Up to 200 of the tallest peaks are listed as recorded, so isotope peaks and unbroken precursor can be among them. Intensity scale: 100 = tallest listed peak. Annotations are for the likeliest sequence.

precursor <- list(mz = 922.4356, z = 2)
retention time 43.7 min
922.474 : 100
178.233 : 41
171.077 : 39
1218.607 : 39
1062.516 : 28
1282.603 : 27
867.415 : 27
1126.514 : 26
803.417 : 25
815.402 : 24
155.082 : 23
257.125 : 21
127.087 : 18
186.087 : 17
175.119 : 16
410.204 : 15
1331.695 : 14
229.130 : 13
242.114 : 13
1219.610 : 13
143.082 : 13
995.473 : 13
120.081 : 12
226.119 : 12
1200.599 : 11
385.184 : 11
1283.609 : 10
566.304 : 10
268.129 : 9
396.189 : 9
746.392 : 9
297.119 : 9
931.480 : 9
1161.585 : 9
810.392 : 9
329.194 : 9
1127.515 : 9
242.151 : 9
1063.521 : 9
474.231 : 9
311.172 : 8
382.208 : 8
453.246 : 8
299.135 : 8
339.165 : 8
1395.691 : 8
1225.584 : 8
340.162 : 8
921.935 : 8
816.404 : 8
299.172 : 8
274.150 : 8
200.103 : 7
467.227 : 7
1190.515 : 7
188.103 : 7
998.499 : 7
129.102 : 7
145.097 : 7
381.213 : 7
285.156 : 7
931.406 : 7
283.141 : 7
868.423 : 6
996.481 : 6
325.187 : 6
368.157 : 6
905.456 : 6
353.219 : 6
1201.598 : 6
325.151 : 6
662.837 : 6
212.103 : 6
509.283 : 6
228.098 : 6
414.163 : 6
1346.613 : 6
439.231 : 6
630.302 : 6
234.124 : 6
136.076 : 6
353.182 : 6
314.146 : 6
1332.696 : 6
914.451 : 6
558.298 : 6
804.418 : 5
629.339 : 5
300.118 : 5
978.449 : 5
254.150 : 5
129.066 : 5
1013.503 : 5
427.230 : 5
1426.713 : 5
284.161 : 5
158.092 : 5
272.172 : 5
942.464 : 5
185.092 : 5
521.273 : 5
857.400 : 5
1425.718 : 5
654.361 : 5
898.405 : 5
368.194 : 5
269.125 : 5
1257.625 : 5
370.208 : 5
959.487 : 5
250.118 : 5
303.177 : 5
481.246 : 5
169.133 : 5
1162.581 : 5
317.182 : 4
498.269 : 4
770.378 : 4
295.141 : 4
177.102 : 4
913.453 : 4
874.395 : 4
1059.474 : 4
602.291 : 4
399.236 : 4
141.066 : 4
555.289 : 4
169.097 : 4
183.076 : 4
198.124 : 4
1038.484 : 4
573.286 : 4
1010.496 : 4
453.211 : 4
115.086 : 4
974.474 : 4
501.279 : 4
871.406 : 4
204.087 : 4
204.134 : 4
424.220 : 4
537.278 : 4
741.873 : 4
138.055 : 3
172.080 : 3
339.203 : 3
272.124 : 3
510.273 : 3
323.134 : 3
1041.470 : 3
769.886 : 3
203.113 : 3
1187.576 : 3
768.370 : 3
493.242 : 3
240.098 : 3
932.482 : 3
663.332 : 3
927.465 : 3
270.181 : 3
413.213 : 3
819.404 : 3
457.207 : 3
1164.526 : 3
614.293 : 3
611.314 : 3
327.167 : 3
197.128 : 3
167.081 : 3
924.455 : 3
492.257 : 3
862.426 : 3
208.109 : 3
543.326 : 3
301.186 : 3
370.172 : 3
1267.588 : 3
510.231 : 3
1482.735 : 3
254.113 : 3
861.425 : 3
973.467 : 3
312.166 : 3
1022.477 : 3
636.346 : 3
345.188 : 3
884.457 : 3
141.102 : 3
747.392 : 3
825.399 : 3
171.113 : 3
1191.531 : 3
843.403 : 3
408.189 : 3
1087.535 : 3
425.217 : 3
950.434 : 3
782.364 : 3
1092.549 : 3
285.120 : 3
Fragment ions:
175.119  y1 +R
272.172  y2 +P
329.194  y3 +G
573.286  y5 +PM(+15.99)
630.302  y6 +G
1190.515  y11
1346.613  y13 +GV
129.066  b2 +AG
186.087  b3 +G
257.125  b4 +A
385.184  b5 +Q
498.269  b6 +L
555.289  b7 +G
654.361  b8 +V
312.166  y3-NH3
509.283  y5-CH4SO
566.304  y6-CH4SO
1126.514  y11-CH4SO
1225.584  y12-CH4SO
1282.603  y13-CH4SO
1395.691  y14-CH4SO
368.157  b5-NH3
481.246  b6-NH3
537.278  b7-H2O
636.346  b8-H2O
922.474  b11-CH4SO
158.092  a3
229.130  a4
1127.515  y11-CH4SO M+1
1283.609  y13-CH4SO M+1
Peptide call: AGGAQLGVM(+15.99)QGPMGPM(+15.99)GPR (prob. 50%) / AGGAQLGVMQGPM(+15.99)GPM(+15.99)GPR (prob. 35%) / AGGAQLGVM(+15.99)QGPM(+15.99)GPMGPR (prob. 5%)
The doubt is over which residue is modified.
Protein match: Collagen alpha-1(II) chain (COL2A1, P02458)
Measured neutral mass: 1842.857 Da

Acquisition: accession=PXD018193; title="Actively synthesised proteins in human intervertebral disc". The sample originates from Homo sapiens. Sample details: material: nucleus pulposus; treatment: ex vivo explant culture with heavy arginine and lysine in hypoxia (1% oxygen); time: 7 days; medium: arginine- and lysine-free alpha-MEM with 10% dialysed FBS, Arg6 and Lys4. Proteins were digested with trypsin. MS/MS on Orbitrap Fusion Lumos, fragmentation by HCD.